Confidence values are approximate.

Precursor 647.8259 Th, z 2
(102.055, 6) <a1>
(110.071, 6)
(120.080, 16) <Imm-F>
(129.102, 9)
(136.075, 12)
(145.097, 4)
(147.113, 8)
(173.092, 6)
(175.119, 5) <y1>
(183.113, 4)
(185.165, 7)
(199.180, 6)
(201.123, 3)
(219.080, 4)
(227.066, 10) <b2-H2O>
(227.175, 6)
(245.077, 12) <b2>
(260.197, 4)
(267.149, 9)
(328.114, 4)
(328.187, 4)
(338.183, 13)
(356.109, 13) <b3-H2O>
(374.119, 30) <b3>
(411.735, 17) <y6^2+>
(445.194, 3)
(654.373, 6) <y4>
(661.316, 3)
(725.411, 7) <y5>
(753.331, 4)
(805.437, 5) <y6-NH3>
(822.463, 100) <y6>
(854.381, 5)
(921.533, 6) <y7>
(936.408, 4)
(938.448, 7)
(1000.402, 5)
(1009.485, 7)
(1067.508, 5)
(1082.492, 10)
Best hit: EDEVPAFFK(cam)R (70%); none of these (30%)
Precursor neutral mass: 1293.637 Da

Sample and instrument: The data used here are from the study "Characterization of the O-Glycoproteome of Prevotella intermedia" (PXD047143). The sample was obtained from Prevotella intermedia ATCC 25611 = DSM 20706. Recorded for this sample: strain: ATCC 25611. Digest: trypsin. The peptides were measured on Orbitrap Fusion Lumos.